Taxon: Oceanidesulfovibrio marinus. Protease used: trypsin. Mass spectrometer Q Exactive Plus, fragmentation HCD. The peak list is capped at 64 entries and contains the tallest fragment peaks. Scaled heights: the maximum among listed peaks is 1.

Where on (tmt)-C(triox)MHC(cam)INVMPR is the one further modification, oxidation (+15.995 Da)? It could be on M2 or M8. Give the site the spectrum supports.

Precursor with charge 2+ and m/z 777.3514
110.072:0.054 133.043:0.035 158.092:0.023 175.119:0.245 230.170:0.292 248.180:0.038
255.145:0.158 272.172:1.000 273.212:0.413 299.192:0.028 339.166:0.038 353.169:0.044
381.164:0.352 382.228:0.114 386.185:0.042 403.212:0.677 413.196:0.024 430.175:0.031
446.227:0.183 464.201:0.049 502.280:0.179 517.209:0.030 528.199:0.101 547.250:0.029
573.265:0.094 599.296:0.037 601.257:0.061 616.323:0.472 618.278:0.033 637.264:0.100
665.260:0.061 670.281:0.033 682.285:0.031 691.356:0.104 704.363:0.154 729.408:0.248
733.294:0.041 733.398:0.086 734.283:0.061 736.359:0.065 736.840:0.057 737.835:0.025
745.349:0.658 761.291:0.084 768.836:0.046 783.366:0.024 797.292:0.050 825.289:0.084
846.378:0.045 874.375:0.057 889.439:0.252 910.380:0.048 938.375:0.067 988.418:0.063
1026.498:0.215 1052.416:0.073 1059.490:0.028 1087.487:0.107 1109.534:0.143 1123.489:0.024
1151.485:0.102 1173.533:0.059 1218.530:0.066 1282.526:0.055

The modification is on M2: (tmt)-C(triox)M(ox)HC(cam)INVMPR. The observation of y3 at 403.212, y5 at 616.323 and y7 at 889.439 is consistent with M2 and inconsistent with M8.

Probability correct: 90%
Annotation: imm. H (110.072); imm. C(cam) (133.043); y1-NH3 (158.092); y1 (175.119); intact tag (230.170); y2-NH3 (255.145); y2 (272.172); a1 (353.169); b1 (381.164); y3-NH3 (386.185); y3 (403.212); b2-CH4SO (464.201); y4 (502.280); b2 (528.199); y5-NH3 (599.296); b3-CH4SO (601.257); y5 (616.323); a3 (637.264); b3 (665.260); y6 (729.408); prec-CH4SO^2+ (745.349); b4-CH4SO (761.291); prec-NH3^2+ (768.836); a4 (797.292); b4 (825.289); b5-CH4SO (874.375); y7 (889.439); a5 (910.380); b5 (938.375); b6-CH4SO (988.418); y8 (1026.498); b6 (1052.416); b7-CH4SO (1087.487); y9-CH4SO (1109.534); a7 (1123.489); b7 (1151.485); y9 (1173.533); b8-CH4SO (1218.530); b8 (1282.526)